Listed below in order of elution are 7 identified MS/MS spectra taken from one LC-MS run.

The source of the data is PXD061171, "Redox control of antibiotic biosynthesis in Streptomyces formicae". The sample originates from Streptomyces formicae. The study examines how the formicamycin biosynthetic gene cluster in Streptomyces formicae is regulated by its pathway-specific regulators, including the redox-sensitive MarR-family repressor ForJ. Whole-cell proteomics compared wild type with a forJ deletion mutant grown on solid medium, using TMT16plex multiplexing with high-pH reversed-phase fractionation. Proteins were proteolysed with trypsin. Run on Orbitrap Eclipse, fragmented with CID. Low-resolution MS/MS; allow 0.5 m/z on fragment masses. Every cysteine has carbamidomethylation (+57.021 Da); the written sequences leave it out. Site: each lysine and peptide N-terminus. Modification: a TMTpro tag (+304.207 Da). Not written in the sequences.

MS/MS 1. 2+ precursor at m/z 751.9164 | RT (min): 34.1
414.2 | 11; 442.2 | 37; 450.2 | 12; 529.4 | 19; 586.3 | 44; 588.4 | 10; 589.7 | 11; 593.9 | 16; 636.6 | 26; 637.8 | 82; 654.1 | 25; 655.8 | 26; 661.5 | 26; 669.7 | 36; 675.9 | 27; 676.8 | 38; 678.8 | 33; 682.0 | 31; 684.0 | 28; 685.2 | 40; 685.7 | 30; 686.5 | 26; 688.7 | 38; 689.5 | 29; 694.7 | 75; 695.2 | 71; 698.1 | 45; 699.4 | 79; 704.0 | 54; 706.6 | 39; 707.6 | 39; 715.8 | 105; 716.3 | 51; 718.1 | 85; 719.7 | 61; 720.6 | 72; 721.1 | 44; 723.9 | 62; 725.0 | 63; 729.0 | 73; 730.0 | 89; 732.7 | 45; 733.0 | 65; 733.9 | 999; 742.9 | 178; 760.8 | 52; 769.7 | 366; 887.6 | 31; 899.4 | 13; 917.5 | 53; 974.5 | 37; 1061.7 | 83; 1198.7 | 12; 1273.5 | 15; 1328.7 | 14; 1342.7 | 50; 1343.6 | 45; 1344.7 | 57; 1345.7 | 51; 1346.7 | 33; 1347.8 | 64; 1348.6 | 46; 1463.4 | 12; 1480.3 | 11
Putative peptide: HSSTTVPTAAAR, 0.99
PTMs: only the fixed ones
Chemical formula: C57[13C]7H108N18[15N]2O21
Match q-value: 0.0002
Protein's organism: Streptomyces formicae
Marked peaks:
414.2 | 11 "a1"; 442.2 | 37 "b1"; 450.2 | 12 "unassigned"; 529.4 | 19 "b2"; 586.3 | 44 "y6"; 588.4 | 10 "a3"; 589.7 | 11 "unassigned"; 593.9 | 16 "unassigned"; 636.6 | 26 "unassigned"; 637.8 | 82 "unassigned"; 654.1 | 25 "unassigned"; 655.8 | 26 "unassigned"; 661.5 | 26 "unassigned"; 669.7 | 36 "unassigned"; 675.9 | 27 "unassigned"; 676.8 | 38 "unassigned"; 678.8 | 33 "unassigned"; 682.0 | 31 "unassigned"; 684.0 | 28 "unassigned"; 685.2 | 40 "unassigned"; 685.7 | 30 "unassigned"; 686.5 | 26 "unassigned"; 688.7 | 38 "unassigned"; 689.5 | 29 "unassigned"; 694.7 | 75 "unassigned"; 695.2 | 71 "unassigned"; 698.1 | 45 "unassigned"; 699.4 | 79 "b4-H2O"; 704.0 | 54 "unassigned"; 706.6 | 39 "unassigned"; 707.6 | 39 "unassigned"; 715.8 | 105 "unassigned"; 716.3 | 51 "unassigned"; 718.1 | 85 "unassigned"; 719.7 | 61 "unassigned"; 720.6 | 72 "unassigned"; 721.1 | 44 "unassigned"; 723.9 | 62 "unassigned"; 725.0 | 63 "unassigned"; 729.0 | 73 "unassigned"; 730.0 | 89 "unassigned"; 732.7 | 45 "unassigned"; 733.0 | 65 "unassigned"; 733.9 | 999 "unassigned"; 742.9 | 178 "p-H2O 2+"; 760.8 | 52 "unassigned"; 769.7 | 366 "unassigned"; 887.6 | 31 "y9"; 899.4 | 13 "unassigned"; 917.5 | 53 "b6"; 974.5 | 37 "y10"; 1061.7 | 83 "y11"; 1198.7 | 12 "unassigned"; 1273.5 | 15 "unassigned"; 1328.7 | 14 "b11"; 1342.7 | 50 "unassigned"; 1343.6 | 45 "unassigned"; 1344.7 | 57 "unassigned"; 1345.7 | 51 "unassigned"; 1346.7 | 33 "unassigned"; 1347.8 | 64 "unassigned"; 1348.6 | 46 "unassigned"; 1463.4 | 12 "unassigned"; 1480.3 | 11 "unassigned"

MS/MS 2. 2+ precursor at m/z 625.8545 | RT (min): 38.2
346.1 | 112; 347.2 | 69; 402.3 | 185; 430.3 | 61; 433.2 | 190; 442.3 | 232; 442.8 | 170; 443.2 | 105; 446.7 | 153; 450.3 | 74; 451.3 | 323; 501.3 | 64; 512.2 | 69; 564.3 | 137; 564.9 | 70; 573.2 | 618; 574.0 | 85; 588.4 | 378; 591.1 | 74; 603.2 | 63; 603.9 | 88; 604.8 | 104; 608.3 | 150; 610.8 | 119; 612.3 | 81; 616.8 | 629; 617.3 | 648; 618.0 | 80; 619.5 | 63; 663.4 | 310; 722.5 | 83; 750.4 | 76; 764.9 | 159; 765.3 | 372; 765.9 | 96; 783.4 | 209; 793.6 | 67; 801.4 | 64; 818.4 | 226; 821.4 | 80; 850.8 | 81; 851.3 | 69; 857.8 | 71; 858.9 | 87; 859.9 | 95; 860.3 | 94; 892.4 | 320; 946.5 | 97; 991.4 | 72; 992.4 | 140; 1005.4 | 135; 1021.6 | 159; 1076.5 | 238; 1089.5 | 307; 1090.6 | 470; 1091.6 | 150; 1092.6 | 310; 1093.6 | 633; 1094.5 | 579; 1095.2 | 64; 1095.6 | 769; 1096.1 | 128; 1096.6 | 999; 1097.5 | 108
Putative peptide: QTESAALAR, 0.99
PTMs: only the fixed ones
Chemical formula: C46[13C]7H92N14[15N]2O18
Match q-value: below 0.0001
Protein's organism: Streptomyces formicae
Marked peaks:
346.1 | 112 "unassigned"; 347.2 | 69 "unassigned"; 402.3 | 185 "unassigned"; 430.3 | 61 "y4"; 433.2 | 190 "b1"; 442.3 | 232 "unassigned"; 442.8 | 170 "unassigned"; 443.2 | 105 "unassigned"; 446.7 | 153 "unassigned"; 450.3 | 74 "unassigned"; 451.3 | 323 "unassigned"; 501.3 | 64 "y5"; 512.2 | 69 "unassigned"; 564.3 | 137 "unassigned"; 564.9 | 70 "unassigned"; 573.2 | 618 "unassigned"; 574.0 | 85 "unassigned"; 588.4 | 378 "y6"; 591.1 | 74 "unassigned"; 603.2 | 63 "unassigned"; 603.9 | 88 "unassigned"; 604.8 | 104 "unassigned"; 608.3 | 150 "unassigned"; 610.8 | 119 "unassigned"; 612.3 | 81 "unassigned"; 616.8 | 629 "unassigned"; 617.3 | 648 "p-H2O 2+"; 618.0 | 80 "unassigned"; 619.5 | 63 "unassigned"; 663.4 | 310 "b3"; 722.5 | 83 "unassigned"; 750.4 | 76 "b4"; 764.9 | 159 "unassigned"; 765.3 | 372 "unassigned"; 765.9 | 96 "unassigned"; 783.4 | 209 "unassigned"; 793.6 | 67 "unassigned"; 801.4 | 64 "y8-NH3"; 818.4 | 226 "y8"; 821.4 | 80 "b5"; 850.8 | 81 "unassigned"; 851.3 | 69 "unassigned"; 857.8 | 71 "unassigned"; 858.9 | 87 "unassigned"; 859.9 | 95 "unassigned"; 860.3 | 94 "unassigned"; 892.4 | 320 "b6"; 946.5 | 97 "unassigned"; 991.4 | 72 "unassigned"; 992.4 | 140 "unassigned"; 1005.4 | 135 "b7"; 1021.6 | 159 "unassigned"; 1076.5 | 238 "b8"; 1089.5 | 307 "unassigned"; 1090.6 | 470 "unassigned"; 1091.6 | 150 "unassigned"; 1092.6 | 310 "unassigned"; 1093.6 | 633 "unassigned"; 1094.5 | 579 "unassigned"; 1095.2 | 64 "unassigned"; 1095.6 | 769 "unassigned"; 1096.1 | 128 "unassigned"; 1096.6 | 999 "unassigned"; 1097.5 | 108 "unassigned"

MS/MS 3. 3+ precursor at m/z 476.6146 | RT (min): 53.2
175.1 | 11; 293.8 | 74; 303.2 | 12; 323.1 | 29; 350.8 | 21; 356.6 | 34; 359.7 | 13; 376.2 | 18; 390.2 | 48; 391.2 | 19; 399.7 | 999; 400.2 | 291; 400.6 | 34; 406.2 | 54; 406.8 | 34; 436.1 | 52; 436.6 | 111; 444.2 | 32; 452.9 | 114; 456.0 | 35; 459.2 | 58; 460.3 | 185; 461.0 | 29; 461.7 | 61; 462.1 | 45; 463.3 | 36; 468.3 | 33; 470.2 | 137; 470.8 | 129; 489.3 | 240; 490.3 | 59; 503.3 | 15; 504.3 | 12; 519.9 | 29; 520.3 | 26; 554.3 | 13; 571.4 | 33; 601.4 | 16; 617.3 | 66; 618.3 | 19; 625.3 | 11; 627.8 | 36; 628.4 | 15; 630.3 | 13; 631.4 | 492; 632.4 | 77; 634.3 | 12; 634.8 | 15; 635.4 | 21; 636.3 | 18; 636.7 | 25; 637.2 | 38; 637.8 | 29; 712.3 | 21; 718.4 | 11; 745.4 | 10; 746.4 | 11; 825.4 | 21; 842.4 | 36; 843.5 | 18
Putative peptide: ALPPQNLNTR, 0.90
PTMs: only the fixed ones
Chemical formula: C56[13C]7H107N17[15N]2O18
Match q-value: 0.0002
Marked peaks:
175.1 | 11 "unassigned"; 293.8 | 74 "unassigned"; 303.2 | 12 "unassigned"; 323.1 | 29 "unassigned"; 350.8 | 21 "unassigned"; 356.6 | 34 "unassigned"; 359.7 | 13 "unassigned"; 376.2 | 18 "unassigned"; 390.2 | 48 "y3"; 391.2 | 19 "unassigned"; 399.7 | 999 "unassigned"; 400.2 | 291 "unassigned"; 400.6 | 34 "unassigned"; 406.2 | 54 "unassigned"; 406.8 | 34 "unassigned"; 436.1 | 52 "unassigned"; 436.6 | 111 "unassigned"; 444.2 | 32 "unassigned"; 452.9 | 114 "unassigned"; 456.0 | 35 "unassigned"; 459.2 | 58 "unassigned"; 460.3 | 185 "unassigned"; 461.0 | 29 "unassigned"; 461.7 | 61 "unassigned"; 462.1 | 45 "unassigned"; 463.3 | 36 "unassigned"; 468.3 | 33 "unassigned"; 470.2 | 137 "y8 2+"; 470.8 | 129 "unassigned"; 489.3 | 240 "b2"; 490.3 | 59 "b2 iso1"; 503.3 | 15 "unassigned"; 504.3 | 12 "unassigned"; 519.9 | 29 "b7 2+"; 520.3 | 26 "unassigned"; 554.3 | 13 "unassigned"; 571.4 | 33 "unassigned"; 601.4 | 16 "unassigned"; 617.3 | 66 "y5"; 618.3 | 19 "y5 iso1"; 625.3 | 11 "unassigned"; 627.8 | 36 "unassigned"; 628.4 | 15 "unassigned"; 630.3 | 13 "unassigned"; 631.4 | 492 "unassigned"; 632.4 | 77 "unassigned"; 634.3 | 12 "unassigned"; 634.8 | 15 "unassigned"; 635.4 | 21 "unassigned"; 636.3 | 18 "unassigned"; 636.7 | 25 "unassigned"; 637.2 | 38 "unassigned"; 637.8 | 29 "unassigned"; 712.3 | 21 "unassigned"; 718.4 | 11 "unassigned"; 745.4 | 10 "unassigned"; 746.4 | 11 "unassigned"; 825.4 | 21 "unassigned"; 842.4 | 36 "y7"; 843.5 | 18 "y7 iso1"

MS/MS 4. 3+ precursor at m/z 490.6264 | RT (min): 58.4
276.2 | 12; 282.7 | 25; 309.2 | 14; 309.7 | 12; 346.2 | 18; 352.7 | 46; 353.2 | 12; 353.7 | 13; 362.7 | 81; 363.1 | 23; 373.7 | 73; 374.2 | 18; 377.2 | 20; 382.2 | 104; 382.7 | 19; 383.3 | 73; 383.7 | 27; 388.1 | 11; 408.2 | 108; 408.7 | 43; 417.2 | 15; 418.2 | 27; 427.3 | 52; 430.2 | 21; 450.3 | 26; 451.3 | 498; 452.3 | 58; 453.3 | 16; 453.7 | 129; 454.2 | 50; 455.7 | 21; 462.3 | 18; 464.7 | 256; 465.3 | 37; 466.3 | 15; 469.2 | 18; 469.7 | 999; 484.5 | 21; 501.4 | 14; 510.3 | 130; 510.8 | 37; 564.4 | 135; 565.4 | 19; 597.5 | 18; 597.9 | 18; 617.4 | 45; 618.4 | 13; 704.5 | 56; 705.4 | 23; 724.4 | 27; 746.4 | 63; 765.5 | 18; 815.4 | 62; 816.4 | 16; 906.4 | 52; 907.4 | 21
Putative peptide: LAQECIK, 0.99
PTMs: only the fixed ones
Chemical formula: C52[13C]14H114N12[15N]4O18S
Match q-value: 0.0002
Protein's organism: Streptomyces formicae
Marked peaks:
276.2 | 12 "unassigned"; 282.7 | 25 "y2 2+"; 309.2 | 14 "unassigned"; 309.7 | 12 "unassigned"; 346.2 | 18 "unassigned"; 352.7 | 46 "unassigned"; 353.2 | 12 "unassigned"; 353.7 | 13 "unassigned"; 362.7 | 81 "y3 2+"; 363.1 | 23 "unassigned"; 373.7 | 73 "b4 2+"; 374.2 | 18 "unassigned"; 377.2 | 20 "unassigned"; 382.2 | 104 "unassigned"; 382.7 | 19 "unassigned"; 383.3 | 73 "unassigned"; 383.7 | 27 "unassigned"; 388.1 | 11 "unassigned"; 408.2 | 108 "unassigned"; 408.7 | 43 "unassigned"; 417.2 | 15 "unassigned"; 418.2 | 27 "unassigned"; 427.3 | 52 "y4 2+"; 430.2 | 21 "unassigned"; 450.3 | 26 "unassigned"; 451.3 | 498 "y1"; 452.3 | 58 "y1 iso1"; 453.3 | 16 "unassigned"; 453.7 | 129 "b5 2+"; 454.2 | 50 "unassigned"; 455.7 | 21 "unassigned"; 462.3 | 18 "unassigned"; 464.7 | 256 "unassigned"; 465.3 | 37 "unassigned"; 466.3 | 15 "unassigned"; 469.2 | 18 "unassigned"; 469.7 | 999 "unassigned"; 484.5 | 21 "unassigned"; 501.4 | 14 "unassigned"; 510.3 | 130 "b6 2+"; 510.8 | 37 "unassigned"; 564.4 | 135 "y2"; 565.4 | 19 "y2 iso1"; 597.5 | 18 "unassigned"; 597.9 | 18 "unassigned"; 617.4 | 45 "b3"; 618.4 | 13 "b3 iso1"; 704.5 | 56 "unassigned"; 705.4 | 23 "unassigned"; 724.4 | 27 "y3"; 746.4 | 63 "b4"; 765.5 | 18 "unassigned"; 815.4 | 62 "unassigned"; 816.4 | 16 "unassigned"; 906.4 | 52 "b5"; 907.4 | 21 "b5 iso1"

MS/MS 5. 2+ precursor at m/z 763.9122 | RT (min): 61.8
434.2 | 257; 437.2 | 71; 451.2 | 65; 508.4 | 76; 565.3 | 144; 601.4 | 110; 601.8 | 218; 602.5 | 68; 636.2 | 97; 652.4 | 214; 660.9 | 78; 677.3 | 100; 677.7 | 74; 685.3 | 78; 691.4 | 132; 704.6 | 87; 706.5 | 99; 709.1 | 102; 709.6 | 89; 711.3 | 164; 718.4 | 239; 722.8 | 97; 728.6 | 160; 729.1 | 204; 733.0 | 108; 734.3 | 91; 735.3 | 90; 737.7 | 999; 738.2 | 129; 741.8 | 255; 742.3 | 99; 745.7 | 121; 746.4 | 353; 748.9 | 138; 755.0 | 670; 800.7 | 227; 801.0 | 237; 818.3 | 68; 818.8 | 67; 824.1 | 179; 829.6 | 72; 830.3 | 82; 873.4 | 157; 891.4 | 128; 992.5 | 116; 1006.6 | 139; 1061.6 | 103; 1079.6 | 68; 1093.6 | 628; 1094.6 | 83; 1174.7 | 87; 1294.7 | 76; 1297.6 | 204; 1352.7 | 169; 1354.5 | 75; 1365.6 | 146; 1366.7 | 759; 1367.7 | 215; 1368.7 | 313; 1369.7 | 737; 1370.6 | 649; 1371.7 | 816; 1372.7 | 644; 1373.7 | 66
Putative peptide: ESGLTVTSLCR, 0.99
PTMs: only the fixed ones
Chemical formula: C57[13C]7H112N16[15N]2O22S
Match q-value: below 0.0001
Protein's organism: Streptomyces formicae
Marked peaks:
434.2 | 257 "b1"; 437.2 | 71 "unassigned"; 451.2 | 65 "unassigned"; 508.4 | 76 "unassigned"; 565.3 | 144 "unassigned"; 601.4 | 110 "unassigned"; 601.8 | 218 "unassigned"; 602.5 | 68 "unassigned"; 636.2 | 97 "y5"; 652.4 | 214 "unassigned"; 660.9 | 78 "unassigned"; 677.3 | 100 "unassigned"; 677.7 | 74 "unassigned"; 685.3 | 78 "unassigned"; 691.4 | 132 "b4"; 704.6 | 87 "unassigned"; 706.5 | 99 "unassigned"; 709.1 | 102 "unassigned"; 709.6 | 89 "unassigned"; 711.3 | 164 "unassigned"; 718.4 | 239 "y6-NH3"; 722.8 | 97 "unassigned"; 728.6 | 160 "unassigned"; 729.1 | 204 "unassigned"; 733.0 | 108 "unassigned"; 734.3 | 91 "unassigned"; 735.3 | 90 "unassigned"; 737.7 | 999 "unassigned"; 738.2 | 129 "unassigned"; 741.8 | 255 "unassigned"; 742.3 | 99 "unassigned"; 745.7 | 121 "unassigned"; 746.4 | 353 "unassigned"; 748.9 | 138 "unassigned"; 755.0 | 670 "p-H2O 2+"; 800.7 | 227 "unassigned"; 801.0 | 237 "unassigned"; 818.3 | 68 "y7-H2O"; 818.8 | 67 "unassigned"; 824.1 | 179 "unassigned"; 829.6 | 72 "unassigned"; 830.3 | 82 "unassigned"; 873.4 | 157 "b6-H2O"; 891.4 | 128 "b6"; 992.5 | 116 "b7"; 1006.6 | 139 "y9"; 1061.6 | 103 "b8-H2O"; 1079.6 | 68 "b8"; 1093.6 | 628 "y10"; 1094.6 | 83 "y10 iso1"; 1174.7 | 87 "b9-H2O"; 1294.7 | 76 "unassigned"; 1297.6 | 204 "unassigned"; 1352.7 | 169 "b10"; 1354.5 | 75 "unassigned"; 1365.6 | 146 "unassigned"; 1366.7 | 759 "unassigned"; 1367.7 | 215 "unassigned"; 1368.7 | 313 "unassigned"; 1369.7 | 737 "unassigned"; 1370.6 | 649 "unassigned"; 1371.7 | 816 "unassigned"; 1372.7 | 644 "unassigned"; 1373.7 | 66 "unassigned"

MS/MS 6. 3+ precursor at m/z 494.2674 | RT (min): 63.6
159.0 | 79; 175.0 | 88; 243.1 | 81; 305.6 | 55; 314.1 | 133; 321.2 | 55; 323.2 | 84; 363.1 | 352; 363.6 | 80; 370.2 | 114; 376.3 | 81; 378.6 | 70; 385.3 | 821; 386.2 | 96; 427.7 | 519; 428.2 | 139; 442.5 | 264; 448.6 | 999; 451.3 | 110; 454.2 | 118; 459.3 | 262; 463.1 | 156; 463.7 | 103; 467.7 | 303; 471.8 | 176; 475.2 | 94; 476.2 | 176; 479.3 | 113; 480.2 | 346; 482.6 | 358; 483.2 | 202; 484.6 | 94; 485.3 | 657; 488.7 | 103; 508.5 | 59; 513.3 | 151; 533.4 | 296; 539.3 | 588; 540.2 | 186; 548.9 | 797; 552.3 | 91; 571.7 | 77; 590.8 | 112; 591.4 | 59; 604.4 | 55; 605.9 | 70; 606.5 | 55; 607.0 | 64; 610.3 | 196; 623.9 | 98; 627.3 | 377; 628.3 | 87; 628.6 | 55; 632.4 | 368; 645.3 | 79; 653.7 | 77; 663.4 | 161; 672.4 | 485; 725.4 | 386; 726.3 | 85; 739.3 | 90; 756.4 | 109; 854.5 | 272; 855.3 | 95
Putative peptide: AYWENQPLR, 0.99
PTMs: only the fixed ones
Chemical formula: C62[13C]7H102N16[15N]2O18
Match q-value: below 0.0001
Marked peaks:
159.0 | 79 "W immonium"; 175.0 | 88 "y1"; 243.1 | 81 "unassigned"; 305.6 | 55 "unassigned"; 314.1 | 133 "y5 2+"; 321.2 | 55 "unassigned"; 323.2 | 84 "unassigned"; 363.1 | 352 "unassigned"; 363.6 | 80 "unassigned"; 370.2 | 114 "unassigned"; 376.3 | 81 "b1"; 378.6 | 70 "y6 2+"; 385.3 | 821 "y3"; 386.2 | 96 "y3 iso1"; 427.7 | 519 "b4 2+"; 428.2 | 139 "unassigned"; 442.5 | 264 "unassigned"; 448.6 | 999 "unassigned"; 451.3 | 110 "unassigned"; 454.2 | 118 "unassigned"; 459.3 | 262 "unassigned"; 463.1 | 156 "unassigned"; 463.7 | 103 "unassigned"; 467.7 | 303 "unassigned"; 471.8 | 176 "y7 2+"; 475.2 | 94 "unassigned"; 476.2 | 176 "unassigned"; 479.3 | 113 "unassigned"; 480.2 | 346 "unassigned"; 482.6 | 358 "unassigned"; 483.2 | 202 "unassigned"; 484.6 | 94 "unassigned"; 485.3 | 657 "unassigned"; 488.7 | 103 "unassigned"; 508.5 | 59 "unassigned"; 513.3 | 151 "y4"; 533.4 | 296 "unassigned"; 539.3 | 588 "b2"; 540.2 | 186 "b2 iso1"; 548.9 | 797 "b6 2+"; 552.3 | 91 "unassigned"; 571.7 | 77 "unassigned"; 590.8 | 112 "unassigned"; 591.4 | 59 "unassigned"; 604.4 | 55 "unassigned"; 605.9 | 70 "unassigned"; 606.5 | 55 "unassigned"; 607.0 | 64 "unassigned"; 610.3 | 196 "y5-NH3"; 623.9 | 98 "unassigned"; 627.3 | 377 "y5"; 628.3 | 87 "y5 iso1"; 628.6 | 55 "unassigned"; 632.4 | 368 "unassigned"; 645.3 | 79 "unassigned"; 653.7 | 77 "b8 2+"; 663.4 | 161 "unassigned"; 672.4 | 485 "unassigned"; 725.4 | 386 "b3"; 726.3 | 85 "b3 iso1"; 739.3 | 90 "unassigned"; 756.4 | 109 "y6"; 854.5 | 272 "b4"; 855.3 | 95 "b4 iso1"

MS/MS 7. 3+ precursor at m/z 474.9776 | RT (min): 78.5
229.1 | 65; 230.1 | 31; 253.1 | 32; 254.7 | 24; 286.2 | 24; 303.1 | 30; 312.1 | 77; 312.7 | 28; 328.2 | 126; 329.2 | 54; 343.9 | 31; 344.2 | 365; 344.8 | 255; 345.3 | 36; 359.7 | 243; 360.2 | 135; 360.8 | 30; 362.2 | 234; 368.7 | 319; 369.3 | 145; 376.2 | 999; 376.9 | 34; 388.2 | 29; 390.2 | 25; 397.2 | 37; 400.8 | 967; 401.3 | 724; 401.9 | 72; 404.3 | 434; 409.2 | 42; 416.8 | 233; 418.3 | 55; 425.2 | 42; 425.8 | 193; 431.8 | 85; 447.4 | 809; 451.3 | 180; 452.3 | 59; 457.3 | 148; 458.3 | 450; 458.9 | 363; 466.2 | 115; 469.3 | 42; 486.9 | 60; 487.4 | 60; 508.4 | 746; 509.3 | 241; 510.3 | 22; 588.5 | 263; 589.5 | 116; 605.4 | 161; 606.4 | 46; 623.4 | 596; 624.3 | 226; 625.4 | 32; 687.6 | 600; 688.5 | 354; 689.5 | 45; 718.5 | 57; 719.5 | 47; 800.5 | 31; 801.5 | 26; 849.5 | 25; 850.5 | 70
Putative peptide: VAIVLDGK, 0.99
PTMs: only the fixed ones
Chemical formula: C53[13C]14H117N11[15N]4O17
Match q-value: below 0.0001
Protein's organism: Streptomyces formicae
Marked peaks:
229.1 | 65 "unassigned"; 230.1 | 31 "unassigned"; 253.1 | 32 "unassigned"; 254.7 | 24 "y2 2+"; 286.2 | 24 "unassigned"; 303.1 | 30 "unassigned"; 312.1 | 77 "unassigned"; 312.7 | 28 "unassigned"; 328.2 | 126 "unassigned"; 329.2 | 54 "unassigned"; 343.9 | 31 "unassigned"; 344.2 | 365 "b4 2+"; 344.8 | 255 "unassigned"; 345.3 | 36 "unassigned"; 359.7 | 243 "y4-H2O 2+"; 360.2 | 135 "unassigned"; 360.8 | 30 "unassigned"; 362.2 | 234 "unassigned"; 368.7 | 319 "y4 2+"; 369.3 | 145 "unassigned"; 376.2 | 999 "a1"; 376.9 | 34 "unassigned"; 388.2 | 29 "unassigned"; 390.2 | 25 "unassigned"; 397.2 | 37 "unassigned"; 400.8 | 967 "b5 2+"; 401.3 | 724 "unassigned"; 401.9 | 72 "unassigned"; 404.3 | 434 "b1"; 409.2 | 42 "unassigned"; 416.8 | 233 "unassigned"; 418.3 | 55 "y5 2+"; 425.2 | 42 "unassigned"; 425.8 | 193 "unassigned"; 431.8 | 85 "unassigned"; 447.4 | 809 "a2"; 451.3 | 180 "y1"; 452.3 | 59 "y1 iso1"; 457.3 | 148 "b2-H2O"; 458.3 | 450 "b6 2+"; 458.9 | 363 "unassigned"; 466.2 | 115 "unassigned"; 469.3 | 42 "unassigned"; 486.9 | 60 "b7 2+"; 487.4 | 60 "unassigned"; 508.4 | 746 "y2"; 509.3 | 241 "y2 iso1"; 510.3 | 22 "unassigned"; 588.5 | 263 "b3"; 589.5 | 116 "b3 iso1"; 605.4 | 161 "y3-H2O"; 606.4 | 46 "unassigned"; 623.4 | 596 "y3"; 624.3 | 226 "y3 iso1"; 625.4 | 32 "unassigned"; 687.6 | 600 "b4"; 688.5 | 354 "b4 iso1"; 689.5 | 45 "unassigned"; 718.5 | 57 "unassigned"; 719.5 | 47 "unassigned"; 800.5 | 31 "b5"; 801.5 | 26 "unassigned"; 849.5 | 25 "unassigned"; 850.5 | 70 "unassigned"